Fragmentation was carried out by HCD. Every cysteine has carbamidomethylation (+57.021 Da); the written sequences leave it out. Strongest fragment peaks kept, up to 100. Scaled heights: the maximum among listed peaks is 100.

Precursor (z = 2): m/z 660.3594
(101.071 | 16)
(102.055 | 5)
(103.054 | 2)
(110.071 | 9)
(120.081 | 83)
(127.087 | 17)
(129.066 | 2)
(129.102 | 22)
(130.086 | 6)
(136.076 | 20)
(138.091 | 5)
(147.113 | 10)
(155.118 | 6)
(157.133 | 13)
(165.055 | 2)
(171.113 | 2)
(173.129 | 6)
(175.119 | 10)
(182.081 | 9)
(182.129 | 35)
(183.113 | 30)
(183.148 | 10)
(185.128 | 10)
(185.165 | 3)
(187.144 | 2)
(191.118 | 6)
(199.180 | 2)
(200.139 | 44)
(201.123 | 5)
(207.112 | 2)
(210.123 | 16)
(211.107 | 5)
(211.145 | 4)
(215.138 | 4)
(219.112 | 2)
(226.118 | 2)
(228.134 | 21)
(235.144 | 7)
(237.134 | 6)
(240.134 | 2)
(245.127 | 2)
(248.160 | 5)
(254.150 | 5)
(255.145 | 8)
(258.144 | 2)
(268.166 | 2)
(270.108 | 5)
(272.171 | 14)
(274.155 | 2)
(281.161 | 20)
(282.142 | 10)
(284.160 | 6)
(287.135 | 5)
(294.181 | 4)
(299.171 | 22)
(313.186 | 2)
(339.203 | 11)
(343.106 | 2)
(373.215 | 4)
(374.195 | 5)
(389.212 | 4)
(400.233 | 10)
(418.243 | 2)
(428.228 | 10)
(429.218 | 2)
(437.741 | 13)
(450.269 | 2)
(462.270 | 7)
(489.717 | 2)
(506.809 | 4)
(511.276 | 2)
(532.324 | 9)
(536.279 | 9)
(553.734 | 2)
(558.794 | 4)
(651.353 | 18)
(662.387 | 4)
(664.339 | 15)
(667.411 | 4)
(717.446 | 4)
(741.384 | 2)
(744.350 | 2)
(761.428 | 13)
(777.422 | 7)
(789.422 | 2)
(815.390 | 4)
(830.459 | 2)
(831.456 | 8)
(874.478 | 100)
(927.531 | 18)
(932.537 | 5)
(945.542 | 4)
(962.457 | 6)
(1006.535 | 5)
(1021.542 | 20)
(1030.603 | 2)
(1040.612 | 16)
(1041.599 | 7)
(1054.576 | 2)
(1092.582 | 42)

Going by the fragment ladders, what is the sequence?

Neutral precursor mass: 1318.704 Da, from m/z 660.3594 at charge 2+.

y ladder, starting at 19.018 for water plus a proton, read from the C-terminus:
y1 175.119: +156.101 = R
y2 272.171: +97.052 = P
y3 373.215: +101.044 = T
y4 536.279: +163.064 = Y
y5 664.339: +128.060 = Q
y6 777.422: +113.083 = L/I
y7 874.478: +97.056 = P
y8 1021.542: +147.064 = F
y9 1092.582: +71.040 = A
Taking the last y ion from MH+ leaves 227.13 = a gap consistent with A + R, or L/I + N, or Q + V

b series, reading in from the N-terminus, initial value a proton (1.007):
b2 228.134: +227.127 = a gap consistent with A + R, or L/I + N, or Q + V
b3 299.171: +71.037 = A

These steps get as far as <227.127>AFPLQYTPR, leaving the gaps open. Any L could be I.

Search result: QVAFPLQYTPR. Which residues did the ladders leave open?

227.127 = QV (calculated 227.127)
The peptide's calculated mass is 1318.703 Da.

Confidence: near certain
Ions assigned: y1 = 175.119, y2 = 272.171, y3 = 373.215, y4 = 536.279, y5 = 664.339, y6 = 777.422, y6²⁺ = 389.212, y7 = 874.478, y7²⁺ = 437.741, y8 = 1021.542, y8²⁺ = 511.276, y9 = 1092.582, b2 = 228.134, b3 = 299.171, y2-NH3 = 255.145, b2-H2O = 210.123, b2-NH3 = 211.107, b3-H2O = 281.161, b3-NH3 = 282.142, b4-H2O = 428.228, b4-NH3 = 429.218, a1 = 101.071, a2 = 200.139, precursor-H2O²⁺ = 651.353, int VA = 171.113, int PL-CO = 183.148, int AF-CO = 191.118, int PL = 211.145, int AF = 219.112, int FP = 245.127, int PLQ = 339.203, immonium F = 120.081, immonium Y = 136.076